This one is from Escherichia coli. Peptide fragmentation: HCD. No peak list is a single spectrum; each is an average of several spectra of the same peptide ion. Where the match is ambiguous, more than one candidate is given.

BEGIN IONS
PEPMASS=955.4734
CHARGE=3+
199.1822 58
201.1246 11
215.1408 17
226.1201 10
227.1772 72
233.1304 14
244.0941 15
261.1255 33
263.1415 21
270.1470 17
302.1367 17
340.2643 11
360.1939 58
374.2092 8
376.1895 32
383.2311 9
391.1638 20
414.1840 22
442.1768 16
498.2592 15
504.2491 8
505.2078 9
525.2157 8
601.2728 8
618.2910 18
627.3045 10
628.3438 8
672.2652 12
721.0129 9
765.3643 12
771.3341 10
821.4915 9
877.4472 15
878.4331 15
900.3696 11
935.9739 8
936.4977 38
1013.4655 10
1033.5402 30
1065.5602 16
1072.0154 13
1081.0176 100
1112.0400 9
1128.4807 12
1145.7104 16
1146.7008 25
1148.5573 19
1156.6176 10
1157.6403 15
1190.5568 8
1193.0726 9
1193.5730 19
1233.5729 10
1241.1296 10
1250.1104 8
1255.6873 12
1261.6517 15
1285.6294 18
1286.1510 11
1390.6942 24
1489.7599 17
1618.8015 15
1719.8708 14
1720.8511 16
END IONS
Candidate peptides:
- ILLSSMPGC(+57.02)AVT(+15.99)EVEIDGVLHEYSTK	0.90
Modified residues: carbamidomethylation on C9 and oxidation on T12 | Cleavages seen: 11 of 25 | Taxon: Escherichia coli | Residues the ladder does not order: S4-T12, G18-V19, L20-H21, Y23-K26
Assignments: 199.1822: a2, 227.1772: b2, 340.2643: b3, 498.2592: y4, 627.3045: y5, 877.4472: y7, 1033.5402: y9, 1148.5573: y10, 1261.6517: y11, 1390.6942: y12, 1489.7599: y13, 1618.8015: y14